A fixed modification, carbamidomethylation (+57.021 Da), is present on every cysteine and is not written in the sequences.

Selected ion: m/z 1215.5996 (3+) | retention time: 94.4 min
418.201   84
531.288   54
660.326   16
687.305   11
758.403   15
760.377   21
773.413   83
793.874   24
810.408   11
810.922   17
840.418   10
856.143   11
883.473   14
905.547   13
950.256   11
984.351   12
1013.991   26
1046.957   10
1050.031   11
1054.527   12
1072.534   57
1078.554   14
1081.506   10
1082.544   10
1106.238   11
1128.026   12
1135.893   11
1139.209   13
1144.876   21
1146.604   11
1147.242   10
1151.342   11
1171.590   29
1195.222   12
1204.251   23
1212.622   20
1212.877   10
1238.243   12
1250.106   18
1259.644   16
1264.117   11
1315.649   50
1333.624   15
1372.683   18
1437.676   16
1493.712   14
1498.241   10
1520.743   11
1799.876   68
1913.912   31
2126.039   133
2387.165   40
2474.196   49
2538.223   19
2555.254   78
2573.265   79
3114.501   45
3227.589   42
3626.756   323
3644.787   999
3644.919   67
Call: VITNFNSAHDNSGNIITDLVFNSVGNQLELNER (prob. 90%)
Calculated monoisotopic mass: 3643.7867 Da; Error: -2.7 ppm; Residues the ladder does not order: V1-I2, T3-D18, N26-Q27, N31-R33
Ion assignments:
y3	418.201
y4	531.288
y5	660.326
y13^2	760.377
y6	773.413
b16-H2O^2	840.418
y7-H2O	883.473
b19^2	1013.991
y9-H2O	1054.527
y9	1072.534
y19-H2O^2	1078.554
b10-H2O	1081.506
y31^3	1144.876
y10	1171.590
b25^2	1315.649
y12	1372.683
b18	1913.912
b20	2126.039
b22	2387.165
b23	2474.196
b24-H2O	2555.254
b24	2573.265
b29	3114.501
b30	3227.589
parent	3644.787

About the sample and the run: Proteins were digested with trypsin. Analysis was carried out on timsTOF Pro.